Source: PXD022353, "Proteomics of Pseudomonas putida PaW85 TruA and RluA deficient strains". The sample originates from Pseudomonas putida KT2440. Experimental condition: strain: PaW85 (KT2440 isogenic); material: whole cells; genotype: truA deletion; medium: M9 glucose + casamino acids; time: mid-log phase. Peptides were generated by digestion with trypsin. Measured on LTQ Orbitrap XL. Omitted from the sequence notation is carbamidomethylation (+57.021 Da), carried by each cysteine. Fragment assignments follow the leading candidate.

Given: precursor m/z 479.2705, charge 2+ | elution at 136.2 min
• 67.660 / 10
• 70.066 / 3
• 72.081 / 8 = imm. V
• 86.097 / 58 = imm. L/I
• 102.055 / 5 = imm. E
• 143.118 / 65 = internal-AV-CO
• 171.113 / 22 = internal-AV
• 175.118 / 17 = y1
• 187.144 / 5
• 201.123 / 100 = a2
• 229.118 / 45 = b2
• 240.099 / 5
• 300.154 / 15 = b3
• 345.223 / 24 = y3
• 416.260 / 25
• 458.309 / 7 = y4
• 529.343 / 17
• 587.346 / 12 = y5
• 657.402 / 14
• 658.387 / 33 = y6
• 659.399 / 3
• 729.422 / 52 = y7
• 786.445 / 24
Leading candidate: DLAAELAVR (confidence 99%)
Formula: C41H72N12O14
Theoretical neutral mass: 956.5291 Da
Explained intensity: 82%
Bonds covered: 6 of 8
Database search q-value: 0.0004
Observed mass: 956.526 Da
Residues whose order the peaks leave open: D1-L2, A7-V8